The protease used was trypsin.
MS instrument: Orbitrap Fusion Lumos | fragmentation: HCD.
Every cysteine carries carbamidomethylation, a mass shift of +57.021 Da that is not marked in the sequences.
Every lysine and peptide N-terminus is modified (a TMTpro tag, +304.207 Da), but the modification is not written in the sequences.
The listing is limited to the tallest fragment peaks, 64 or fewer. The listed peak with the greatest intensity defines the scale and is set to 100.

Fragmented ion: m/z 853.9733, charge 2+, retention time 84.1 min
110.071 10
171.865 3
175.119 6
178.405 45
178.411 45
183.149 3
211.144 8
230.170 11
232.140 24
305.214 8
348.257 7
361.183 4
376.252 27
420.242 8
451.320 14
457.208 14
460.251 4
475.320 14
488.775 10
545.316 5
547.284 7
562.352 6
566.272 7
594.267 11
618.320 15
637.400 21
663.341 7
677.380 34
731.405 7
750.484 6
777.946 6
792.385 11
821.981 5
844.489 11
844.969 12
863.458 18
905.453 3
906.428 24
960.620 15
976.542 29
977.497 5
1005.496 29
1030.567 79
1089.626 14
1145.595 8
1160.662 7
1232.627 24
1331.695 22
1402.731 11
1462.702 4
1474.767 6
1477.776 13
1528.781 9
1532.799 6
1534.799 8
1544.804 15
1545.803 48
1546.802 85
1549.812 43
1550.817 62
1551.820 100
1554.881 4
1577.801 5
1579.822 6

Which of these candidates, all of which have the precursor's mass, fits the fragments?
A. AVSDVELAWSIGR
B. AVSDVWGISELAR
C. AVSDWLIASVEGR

Option C: AVSDWLIASVEGR. Matches (b and y ions) = 12 for A, 10 for B and 20 for C.

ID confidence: firm, 99%
What each peak is: 175.119 is y1, 232.140 is y2, 305.214 is whole tag, 348.257 is a1, 361.183 is y3, 376.252 is b1, 460.251 is y4, 475.320 is b2, 547.284 is y5, 562.352 is b3, 618.320 is y6, 677.380 is b4, 731.405 is y7, 844.489 is y8, 844.969 is prec-H2O++, 863.458 is b5, 976.542 is b6, 1030.567 is y9, 1089.626 is b7, 1145.595 is y10, 1160.662 is b8, 1232.627 is y11, 1331.695 is y12